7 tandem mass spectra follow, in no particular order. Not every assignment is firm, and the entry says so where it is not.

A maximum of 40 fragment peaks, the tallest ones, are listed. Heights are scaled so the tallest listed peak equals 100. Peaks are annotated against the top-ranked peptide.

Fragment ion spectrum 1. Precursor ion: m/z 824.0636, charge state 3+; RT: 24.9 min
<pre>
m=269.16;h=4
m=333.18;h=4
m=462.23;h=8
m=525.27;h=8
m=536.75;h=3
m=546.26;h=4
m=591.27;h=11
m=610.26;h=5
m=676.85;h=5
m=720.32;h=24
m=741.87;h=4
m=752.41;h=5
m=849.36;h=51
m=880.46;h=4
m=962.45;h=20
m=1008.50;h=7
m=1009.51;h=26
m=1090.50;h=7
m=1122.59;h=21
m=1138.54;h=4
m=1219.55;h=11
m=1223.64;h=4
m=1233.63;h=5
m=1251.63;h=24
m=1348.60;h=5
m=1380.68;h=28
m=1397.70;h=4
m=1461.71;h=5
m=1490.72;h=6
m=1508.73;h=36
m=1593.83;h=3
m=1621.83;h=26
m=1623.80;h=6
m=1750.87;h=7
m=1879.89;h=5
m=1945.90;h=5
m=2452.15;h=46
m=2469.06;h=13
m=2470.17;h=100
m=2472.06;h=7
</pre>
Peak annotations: no assignments
Possible identities: unassigned

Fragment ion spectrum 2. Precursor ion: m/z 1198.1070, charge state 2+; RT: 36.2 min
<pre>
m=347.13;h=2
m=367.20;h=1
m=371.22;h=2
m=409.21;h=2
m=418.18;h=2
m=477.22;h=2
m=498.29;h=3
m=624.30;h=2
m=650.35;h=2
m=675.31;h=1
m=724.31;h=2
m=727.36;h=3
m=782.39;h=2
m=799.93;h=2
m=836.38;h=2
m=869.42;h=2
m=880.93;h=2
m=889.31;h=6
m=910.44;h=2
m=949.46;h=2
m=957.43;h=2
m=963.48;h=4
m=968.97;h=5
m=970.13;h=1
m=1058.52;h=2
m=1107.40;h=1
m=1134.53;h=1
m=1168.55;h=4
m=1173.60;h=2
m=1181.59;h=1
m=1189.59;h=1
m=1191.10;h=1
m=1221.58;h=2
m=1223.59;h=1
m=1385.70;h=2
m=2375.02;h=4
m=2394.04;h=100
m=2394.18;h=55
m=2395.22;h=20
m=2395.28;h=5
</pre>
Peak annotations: 409.21 = y3, 498.29 = b5, 650.35 = y5, 727.36 = b7, 963.48 = y8, 1173.60 = y10, 1221.58 = b12, 2394.18 = precursor
Possible identities: {"GDLLVNDNPDPAPLSPELQDFK as its M+1 isotope": 0.85, "something else": 0.15}

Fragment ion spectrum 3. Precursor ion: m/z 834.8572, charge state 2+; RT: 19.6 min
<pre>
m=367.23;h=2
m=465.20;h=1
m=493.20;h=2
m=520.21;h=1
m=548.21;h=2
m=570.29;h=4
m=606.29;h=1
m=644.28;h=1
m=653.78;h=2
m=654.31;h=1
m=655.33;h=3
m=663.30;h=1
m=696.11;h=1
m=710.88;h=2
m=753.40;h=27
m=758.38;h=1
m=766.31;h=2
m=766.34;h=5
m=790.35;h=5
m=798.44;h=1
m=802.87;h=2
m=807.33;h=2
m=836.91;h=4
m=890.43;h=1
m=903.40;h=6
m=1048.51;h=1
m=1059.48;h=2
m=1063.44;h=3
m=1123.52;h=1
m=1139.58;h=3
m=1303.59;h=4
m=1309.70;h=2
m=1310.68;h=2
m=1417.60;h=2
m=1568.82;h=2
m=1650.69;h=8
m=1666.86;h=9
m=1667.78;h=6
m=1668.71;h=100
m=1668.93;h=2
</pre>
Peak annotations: 465.20 = a4, 493.20 = b4, 644.28 = y10-H2O^2, 766.31 = b6, 766.34 = y6, 903.40 = y7, 1063.44 = y8, 1417.60 = y11-NH3, 1668.71 = precursor
Possible identities: {"SFEELC(+57.02)HNYAQDR": 0.75, "something else": 0.25}

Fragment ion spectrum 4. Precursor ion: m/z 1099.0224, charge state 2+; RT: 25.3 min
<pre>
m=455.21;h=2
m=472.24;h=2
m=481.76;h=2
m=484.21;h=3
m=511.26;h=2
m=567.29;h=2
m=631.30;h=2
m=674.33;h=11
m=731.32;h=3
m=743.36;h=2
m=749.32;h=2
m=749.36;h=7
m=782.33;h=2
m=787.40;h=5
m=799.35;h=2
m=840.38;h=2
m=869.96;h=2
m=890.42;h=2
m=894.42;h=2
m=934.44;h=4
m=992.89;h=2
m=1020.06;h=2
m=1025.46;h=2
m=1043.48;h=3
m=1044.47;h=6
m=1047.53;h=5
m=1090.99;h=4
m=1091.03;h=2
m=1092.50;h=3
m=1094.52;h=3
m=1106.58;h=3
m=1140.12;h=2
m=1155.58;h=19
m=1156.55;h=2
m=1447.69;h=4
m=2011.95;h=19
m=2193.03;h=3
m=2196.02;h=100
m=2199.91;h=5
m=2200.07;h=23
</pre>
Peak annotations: 631.30 = y5-NH3, 731.32 = b8-H2O, 749.36 = y6, 890.42 = y17^2, 934.44 = y8, 1047.53 = y9, 1447.69 = y13, 2196.02 = precursor
Possible identities: {"DTSLTSGSPTSDLGQTWNNSK as its M+1 isotope": 0.90}

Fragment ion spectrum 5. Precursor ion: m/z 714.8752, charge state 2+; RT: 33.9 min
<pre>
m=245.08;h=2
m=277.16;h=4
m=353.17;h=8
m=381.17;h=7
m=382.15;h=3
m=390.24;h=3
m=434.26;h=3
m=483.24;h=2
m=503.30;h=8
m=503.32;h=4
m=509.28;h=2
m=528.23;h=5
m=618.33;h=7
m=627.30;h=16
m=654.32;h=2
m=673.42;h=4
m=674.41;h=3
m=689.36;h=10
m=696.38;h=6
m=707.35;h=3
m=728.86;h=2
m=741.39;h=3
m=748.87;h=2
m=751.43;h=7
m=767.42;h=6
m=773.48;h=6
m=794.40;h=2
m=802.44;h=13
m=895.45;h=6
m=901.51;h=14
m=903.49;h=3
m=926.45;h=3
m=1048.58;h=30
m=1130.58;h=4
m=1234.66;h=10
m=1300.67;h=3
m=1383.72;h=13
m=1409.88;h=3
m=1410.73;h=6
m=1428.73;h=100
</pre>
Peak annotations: 353.17 = a2, 381.17 = b2, 503.30 = y4, 528.23 = b3, 618.33 = y5, 627.30 = b4, 689.36 = y6, 802.44 = y7, 901.51 = y8, 926.45 = b7, 1048.58 = y9, 1234.66 = y10
Possible identities: {"(+57.02)-HWFVLADQSLR": 0.65, "H(+57.02)WFVLADQSLR": 0.25}
The site of the modification is ambiguous.

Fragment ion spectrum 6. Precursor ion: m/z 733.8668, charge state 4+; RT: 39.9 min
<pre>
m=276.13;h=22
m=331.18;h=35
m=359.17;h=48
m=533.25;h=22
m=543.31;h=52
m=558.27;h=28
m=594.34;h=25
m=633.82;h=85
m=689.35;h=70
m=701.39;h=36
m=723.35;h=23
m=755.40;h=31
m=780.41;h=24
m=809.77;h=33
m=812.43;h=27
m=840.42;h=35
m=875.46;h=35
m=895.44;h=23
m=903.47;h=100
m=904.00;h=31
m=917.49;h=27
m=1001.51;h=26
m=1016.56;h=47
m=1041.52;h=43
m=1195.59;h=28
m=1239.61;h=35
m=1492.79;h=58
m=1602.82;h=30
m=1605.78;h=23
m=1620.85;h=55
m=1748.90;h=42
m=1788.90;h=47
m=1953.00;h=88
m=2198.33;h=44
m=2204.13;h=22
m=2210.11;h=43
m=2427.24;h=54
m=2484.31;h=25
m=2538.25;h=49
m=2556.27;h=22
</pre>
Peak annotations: 359.17 = b4-H2O, 543.31 = y4, 558.27 = b6-H2O, 633.82 = y11^2, 701.39 = y6, 723.35 = b7, 903.47 = y16^2, 1001.51 = y8, 1195.59 = y10, 1492.79 = y13, 1602.82 = y14-H2O, 1620.85 = y14, 1748.90 = y15, 1788.90 = y16-NH3, 1953.00 = y17, 2210.11 = y19, 2538.25 = y22-H2O, 2556.27 = y22
Possible identities: {"AGTFQAFEQFGQQLLAHGHYASPE(+57.02)IK": 0.30, "AGTFQAFEQFGQQLLAHGHYASPEIK(+57.02)": 0.05, "something else": 0.65}
The site of the modification is ambiguous.

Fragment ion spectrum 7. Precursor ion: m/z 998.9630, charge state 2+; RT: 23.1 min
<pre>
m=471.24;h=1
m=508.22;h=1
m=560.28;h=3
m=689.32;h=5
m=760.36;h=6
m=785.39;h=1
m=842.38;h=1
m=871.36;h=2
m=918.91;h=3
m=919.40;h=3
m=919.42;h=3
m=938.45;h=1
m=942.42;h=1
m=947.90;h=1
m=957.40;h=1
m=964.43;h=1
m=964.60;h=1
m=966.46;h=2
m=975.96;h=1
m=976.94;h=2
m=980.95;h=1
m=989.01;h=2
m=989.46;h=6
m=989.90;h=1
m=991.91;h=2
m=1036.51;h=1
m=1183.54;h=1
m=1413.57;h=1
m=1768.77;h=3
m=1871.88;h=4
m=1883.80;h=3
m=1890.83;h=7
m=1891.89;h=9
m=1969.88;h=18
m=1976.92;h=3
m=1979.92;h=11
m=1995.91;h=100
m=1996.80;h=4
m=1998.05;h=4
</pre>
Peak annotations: 560.28 = y5, 689.32 = y6, 760.36 = y7, 942.42 = y17^2, 1036.51 = y9, 1183.54 = y10, 1768.77 = y16, 1883.80 = y17
Possible identities: {"IN(+0.98)GDGQEVM(+15.99)YLAEGDNVR": 0.45, "INGDGQEVM(+15.99)YLAEGDNVR as its M+1 isotope": 0.45}
A deamidated peptide is hard to tell from a heavier isotope of the unmodified one.

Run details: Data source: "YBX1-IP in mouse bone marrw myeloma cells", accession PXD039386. The sample under study is from Mus musculus. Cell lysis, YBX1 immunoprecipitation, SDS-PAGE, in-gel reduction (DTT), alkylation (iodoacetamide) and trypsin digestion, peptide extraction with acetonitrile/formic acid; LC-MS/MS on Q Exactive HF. The sample was digested using trypsin. Instrument used: Q Exactive HF. Fragmentation used: CID.